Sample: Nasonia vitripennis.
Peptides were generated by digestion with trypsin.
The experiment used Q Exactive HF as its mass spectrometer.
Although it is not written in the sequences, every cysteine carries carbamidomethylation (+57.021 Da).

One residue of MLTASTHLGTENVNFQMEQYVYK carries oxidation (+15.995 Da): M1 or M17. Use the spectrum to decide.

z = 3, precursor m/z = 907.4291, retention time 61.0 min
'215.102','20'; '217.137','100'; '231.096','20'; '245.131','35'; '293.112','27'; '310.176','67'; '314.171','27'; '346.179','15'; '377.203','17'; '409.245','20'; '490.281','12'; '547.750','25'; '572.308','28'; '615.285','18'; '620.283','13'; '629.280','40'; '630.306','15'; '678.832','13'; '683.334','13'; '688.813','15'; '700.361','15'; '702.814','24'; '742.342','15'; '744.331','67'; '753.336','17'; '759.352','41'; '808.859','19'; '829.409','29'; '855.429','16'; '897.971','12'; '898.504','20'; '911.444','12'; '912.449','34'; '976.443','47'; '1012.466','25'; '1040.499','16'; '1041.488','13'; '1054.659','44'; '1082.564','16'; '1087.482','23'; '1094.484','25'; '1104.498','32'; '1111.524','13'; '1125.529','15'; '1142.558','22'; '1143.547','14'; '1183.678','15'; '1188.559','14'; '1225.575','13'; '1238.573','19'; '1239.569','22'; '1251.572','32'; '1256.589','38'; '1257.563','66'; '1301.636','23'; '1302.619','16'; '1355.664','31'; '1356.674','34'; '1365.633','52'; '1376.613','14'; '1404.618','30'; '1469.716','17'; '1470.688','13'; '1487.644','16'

Modified at M17: MLTASTHLGTENVNFQM(+15.99)EQYVYK. Checked against b2 at 245.131, y7 at 976.443 and b12 at 1256.589: M17 fits, no fit for M1.

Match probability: 0.99
Interpreted peaks: 310.176 [y2], 409.245 [y3], 572.308 [y4], 700.361 [y5], 829.409 [y6], 976.443 [y7], 1104.498 [y8], 1251.572 [y9], 1238.573 [y21++], 245.131 [b2], 346.179 [b3], 855.429 [b8], 912.449 [b9], 1142.558 [b11], 1256.589 [b12], 1355.664 [b13], 1469.716 [b14], 683.334 [y5-NH3], 1040.499 [y8-CH4SO], 1087.482 [y8-NH3], 1239.569 [b12-NH3], 620.283 [b12-NH3++], 217.137 [a2], 231.096 [int TE], 1356.674 [b13 isotope]